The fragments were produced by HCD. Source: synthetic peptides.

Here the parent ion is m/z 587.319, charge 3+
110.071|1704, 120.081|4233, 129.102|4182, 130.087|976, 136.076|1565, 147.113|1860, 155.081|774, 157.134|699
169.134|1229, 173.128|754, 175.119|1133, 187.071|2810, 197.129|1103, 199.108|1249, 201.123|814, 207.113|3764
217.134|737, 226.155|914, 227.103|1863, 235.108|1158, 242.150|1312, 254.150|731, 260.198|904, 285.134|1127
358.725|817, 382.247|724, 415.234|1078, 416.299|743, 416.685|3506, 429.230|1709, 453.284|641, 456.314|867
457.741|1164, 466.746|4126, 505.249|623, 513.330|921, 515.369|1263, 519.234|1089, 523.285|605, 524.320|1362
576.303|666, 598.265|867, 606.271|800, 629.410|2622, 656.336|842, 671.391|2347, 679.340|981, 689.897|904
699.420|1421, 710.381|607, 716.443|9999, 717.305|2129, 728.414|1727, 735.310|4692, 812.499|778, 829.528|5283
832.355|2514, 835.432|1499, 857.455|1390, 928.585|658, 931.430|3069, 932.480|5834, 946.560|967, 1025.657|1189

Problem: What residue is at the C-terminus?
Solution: Residue: lysine (K).

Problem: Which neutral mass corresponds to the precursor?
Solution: 1758.935 Da, calculated as (m/z − 1.00728) × 3.

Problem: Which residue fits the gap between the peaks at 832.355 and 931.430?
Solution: With a residue mass of 99.068, valine (V) matches the gap of 99.075.

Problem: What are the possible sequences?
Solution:
#1 SFFHSEPVLSNVRIK	90%

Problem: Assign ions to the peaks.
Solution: 110.071 imm. H | 120.081 imm. F | 129.102 y(1)-H2O | 130.087 y(1)-NH3 | 147.113 y(1) | 169.134 internal PV-CO | 173.128 internal LS-CO | 197.129 internal PV | 199.108 internal EP-CO | 201.123 internal LS | 207.113 a(2) | 227.103 internal EP | 235.108 b(2) | 260.198 y(2) | 285.134 internal FH | 358.725 y(6)^2 | 416.299 y(3) | 416.685 b(7)^2 | 513.330 y(9)^2 | 515.369 y(4) | 519.234 b(4) | 606.271 b(5) | 629.410 y(5) | 689.897 y(12)^2 | 699.420 y(6)-NH3 | 716.443 y(6) | 717.305 b(6)-H2O | 735.310 b(6) | 812.499 y(7)-NH3 | 829.528 y(7) | 832.355 b(7) | 928.585 y(8) | 931.430 b(8) | 1025.657 y(9)